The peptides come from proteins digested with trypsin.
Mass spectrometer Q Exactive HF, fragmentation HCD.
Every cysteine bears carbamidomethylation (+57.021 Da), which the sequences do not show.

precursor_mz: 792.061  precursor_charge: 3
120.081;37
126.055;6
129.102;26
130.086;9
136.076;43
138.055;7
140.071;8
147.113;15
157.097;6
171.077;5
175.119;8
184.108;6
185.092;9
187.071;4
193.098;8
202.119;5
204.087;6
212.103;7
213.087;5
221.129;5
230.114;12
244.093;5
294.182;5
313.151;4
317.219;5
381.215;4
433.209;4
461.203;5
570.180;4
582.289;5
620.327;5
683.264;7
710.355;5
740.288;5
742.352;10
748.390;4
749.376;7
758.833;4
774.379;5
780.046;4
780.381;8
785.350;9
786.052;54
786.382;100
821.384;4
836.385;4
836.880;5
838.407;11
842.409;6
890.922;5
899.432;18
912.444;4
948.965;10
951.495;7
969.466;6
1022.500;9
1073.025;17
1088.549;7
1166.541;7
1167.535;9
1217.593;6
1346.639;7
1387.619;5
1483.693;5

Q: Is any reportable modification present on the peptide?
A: No, nothing to report.

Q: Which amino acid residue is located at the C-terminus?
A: Lysine (K).

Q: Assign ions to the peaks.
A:
147.113 y1 +K
294.182 y2 +F
381.215 y3 +S
582.289 y5 +SN
710.355 y6 +Q
838.407 y7 +Q
951.495 y8 +I
1088.549 y9 +H
1217.593 y10 +E
1346.639 y11 +E
1483.693 y12 +H
742.352 y12(2+)
842.409 y14(2+) +SL
899.432 y15(2+) +N
948.965 y16(2+) +V
1022.500 y17(2+) +F
1073.025 y18(2+) +T
230.114 b2 +QT
129.102 y1-H2O
130.086 y1-NH3
821.384 y7-NH3
890.922 y15-NH3(2+)
212.103 b2-H2O
213.087 b2-NH3
313.151 b3-H2O
461.203 b4-NH3
202.119 a2
786.052 prec-H2O(3+)
786.382 prec-NH3(3+)
120.081 F immonium

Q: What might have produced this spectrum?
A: QTTFVNSLHEEHIQQSNSFK (firm)